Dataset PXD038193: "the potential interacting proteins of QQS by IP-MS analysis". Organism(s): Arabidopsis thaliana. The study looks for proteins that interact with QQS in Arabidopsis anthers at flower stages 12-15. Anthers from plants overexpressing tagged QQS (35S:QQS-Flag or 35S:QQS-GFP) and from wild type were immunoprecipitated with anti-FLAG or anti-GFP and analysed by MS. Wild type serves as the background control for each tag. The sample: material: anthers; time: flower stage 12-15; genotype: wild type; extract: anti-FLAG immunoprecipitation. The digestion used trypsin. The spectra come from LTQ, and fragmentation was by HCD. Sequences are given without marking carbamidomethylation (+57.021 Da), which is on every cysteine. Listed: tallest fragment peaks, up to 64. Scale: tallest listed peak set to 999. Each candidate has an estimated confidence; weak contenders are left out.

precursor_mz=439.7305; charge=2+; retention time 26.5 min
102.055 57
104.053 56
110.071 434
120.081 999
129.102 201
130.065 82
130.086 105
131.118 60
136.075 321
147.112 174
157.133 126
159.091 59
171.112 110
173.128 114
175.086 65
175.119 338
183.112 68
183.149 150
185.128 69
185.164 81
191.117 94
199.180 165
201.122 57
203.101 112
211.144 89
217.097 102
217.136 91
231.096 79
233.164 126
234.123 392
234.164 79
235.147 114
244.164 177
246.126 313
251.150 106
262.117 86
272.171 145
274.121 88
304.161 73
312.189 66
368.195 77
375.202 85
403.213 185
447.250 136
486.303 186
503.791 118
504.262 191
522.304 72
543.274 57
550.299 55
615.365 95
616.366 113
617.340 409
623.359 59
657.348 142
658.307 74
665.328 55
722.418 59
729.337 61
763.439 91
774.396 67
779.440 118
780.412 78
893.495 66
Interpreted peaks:
ion	m/z
y1 +R	175.119
y3 +PM	403.213
y4 +T	504.262
y5 +L	617.340
b2 +NF	262.117
b3 +L	375.202
a2	234.123
int(LTP)	312.189
immonium M	104.053
immonium F	120.081
Peptide candidates:
1. NFLTPMR (confidence 90%)
Matched intensity: 32% | Bonds covered: 4 of 6 | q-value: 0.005 | Observed mass: 877.446 Da | Peptide ends: one end was not made by the enzyme | Order not fixed by the main ion series: N1-F2, P5-M6